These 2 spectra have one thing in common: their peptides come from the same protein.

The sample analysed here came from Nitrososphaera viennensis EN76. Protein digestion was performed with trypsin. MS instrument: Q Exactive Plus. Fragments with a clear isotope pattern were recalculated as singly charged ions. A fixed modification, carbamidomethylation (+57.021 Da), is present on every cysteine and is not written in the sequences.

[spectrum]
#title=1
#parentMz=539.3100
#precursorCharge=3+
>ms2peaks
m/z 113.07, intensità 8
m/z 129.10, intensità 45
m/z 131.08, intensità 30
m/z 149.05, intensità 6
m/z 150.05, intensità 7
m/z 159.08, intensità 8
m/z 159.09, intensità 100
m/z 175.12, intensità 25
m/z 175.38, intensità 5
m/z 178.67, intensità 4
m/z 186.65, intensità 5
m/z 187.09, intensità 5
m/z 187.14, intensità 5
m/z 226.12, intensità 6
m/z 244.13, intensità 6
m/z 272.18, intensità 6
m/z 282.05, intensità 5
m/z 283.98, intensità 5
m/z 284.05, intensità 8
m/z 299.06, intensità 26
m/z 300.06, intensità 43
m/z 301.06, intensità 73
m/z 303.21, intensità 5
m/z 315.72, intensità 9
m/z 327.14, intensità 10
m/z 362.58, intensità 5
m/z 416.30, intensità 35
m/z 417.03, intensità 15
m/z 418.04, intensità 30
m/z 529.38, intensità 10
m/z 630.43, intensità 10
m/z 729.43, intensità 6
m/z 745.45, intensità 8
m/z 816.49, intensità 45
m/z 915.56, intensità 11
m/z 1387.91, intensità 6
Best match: GTWLDKVADTLIKR (confidence 0.99)
Peak identities:
ion	m/z
a2	131.08
b2	159.08
immonium W	159.09
y1	175.12
internal DK	244.13
y2	303.21
y5 2+	315.72
b3-H2O	327.14
y3	416.30
y4	529.38
y5	630.43
y12 2+	729.43
y6	745.45
y7	816.49
y8	915.56

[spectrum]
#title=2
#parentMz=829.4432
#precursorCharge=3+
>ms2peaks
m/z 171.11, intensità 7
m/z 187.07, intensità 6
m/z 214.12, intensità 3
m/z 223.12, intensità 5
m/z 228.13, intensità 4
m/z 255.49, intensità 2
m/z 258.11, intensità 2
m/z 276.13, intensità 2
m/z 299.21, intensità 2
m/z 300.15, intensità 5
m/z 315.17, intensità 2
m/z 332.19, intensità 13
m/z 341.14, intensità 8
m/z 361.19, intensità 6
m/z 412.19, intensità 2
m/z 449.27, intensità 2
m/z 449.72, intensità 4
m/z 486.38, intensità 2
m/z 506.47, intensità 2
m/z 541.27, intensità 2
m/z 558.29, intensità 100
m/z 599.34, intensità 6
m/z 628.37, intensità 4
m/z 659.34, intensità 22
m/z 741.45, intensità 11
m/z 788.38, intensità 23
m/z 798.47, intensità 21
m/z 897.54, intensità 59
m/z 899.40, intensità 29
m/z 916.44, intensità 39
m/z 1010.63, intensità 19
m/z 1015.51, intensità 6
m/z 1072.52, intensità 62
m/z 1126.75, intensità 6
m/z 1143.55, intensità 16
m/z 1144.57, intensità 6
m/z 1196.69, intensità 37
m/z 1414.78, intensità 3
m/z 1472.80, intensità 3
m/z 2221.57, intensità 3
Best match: KAVTDLLGVLGEFAGVQETPENAK (confidence 0.99)
Peak identities:
ion	m/z
internal AV	171.11
internal GE	187.07
internal VQ	228.13
internal QE	258.11
internal FAG	276.13
b3	299.21
internal LGE	300.15
y3-NH3	315.17
y3	332.19
internal PEN	341.14
b9 2+	449.27
y8-H2O 2+	449.72
y5-NH3	541.27
y5	558.29
b6	628.37
y6	659.34
b7	741.45
y7	788.38
b8	798.47
b9	897.54
y8-NH3	899.40
y8	916.44
b10	1010.63
y9	1015.51
y10	1072.52
y11	1143.55
b12	1196.69
b14	1414.78

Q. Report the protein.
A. Lysine--tRNA ligase (lysS, A0A060HGF0).

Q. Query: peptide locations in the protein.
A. GTWLDKVADTLIKR (18-31), KAVTDLLGVLGEFAGVQETPENAK (468-491).

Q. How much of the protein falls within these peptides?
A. The protein has 548 residues and they cover 38 of them (7%).